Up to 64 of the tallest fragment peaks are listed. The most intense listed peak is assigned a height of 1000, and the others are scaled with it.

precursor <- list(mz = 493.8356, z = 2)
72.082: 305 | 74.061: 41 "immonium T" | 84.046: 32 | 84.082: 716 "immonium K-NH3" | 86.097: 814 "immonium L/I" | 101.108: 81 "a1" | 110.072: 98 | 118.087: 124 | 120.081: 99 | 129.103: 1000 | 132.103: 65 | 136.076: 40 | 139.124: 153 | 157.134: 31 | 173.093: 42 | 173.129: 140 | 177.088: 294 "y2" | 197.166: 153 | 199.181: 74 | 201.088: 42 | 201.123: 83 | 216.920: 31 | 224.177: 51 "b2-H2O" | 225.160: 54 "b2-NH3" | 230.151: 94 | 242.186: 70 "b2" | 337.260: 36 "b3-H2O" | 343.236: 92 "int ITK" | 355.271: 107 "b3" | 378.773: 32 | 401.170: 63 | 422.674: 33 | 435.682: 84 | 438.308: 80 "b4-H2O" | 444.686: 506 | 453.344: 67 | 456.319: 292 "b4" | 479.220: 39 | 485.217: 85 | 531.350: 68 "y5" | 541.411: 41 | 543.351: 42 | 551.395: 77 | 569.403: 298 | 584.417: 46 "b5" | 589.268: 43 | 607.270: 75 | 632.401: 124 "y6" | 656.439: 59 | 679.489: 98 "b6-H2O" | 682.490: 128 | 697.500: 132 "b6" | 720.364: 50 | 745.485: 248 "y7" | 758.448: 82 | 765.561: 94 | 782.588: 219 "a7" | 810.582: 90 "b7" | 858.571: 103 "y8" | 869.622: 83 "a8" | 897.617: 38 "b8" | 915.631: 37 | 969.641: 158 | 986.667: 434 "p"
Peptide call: KLITKLISA - 0.99
PTMs: none; Chemical formula: C46H87N11O12; Intensity explained: 48%; Protein match: Neurobeachin-like protein 1 (NBEAL1, Q6ZS30); Residues: 760-768; Measured neutral mass: 985.657 Da; Order taken from the database: none

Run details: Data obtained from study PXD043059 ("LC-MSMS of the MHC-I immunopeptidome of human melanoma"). The sample under study is from Homo sapiens. Conditions of this sample: extract: MHC class I immunoprecipitated peptides. The peptides under study were measured in the absence of a protease digestion step. Which instrument? orbitrap.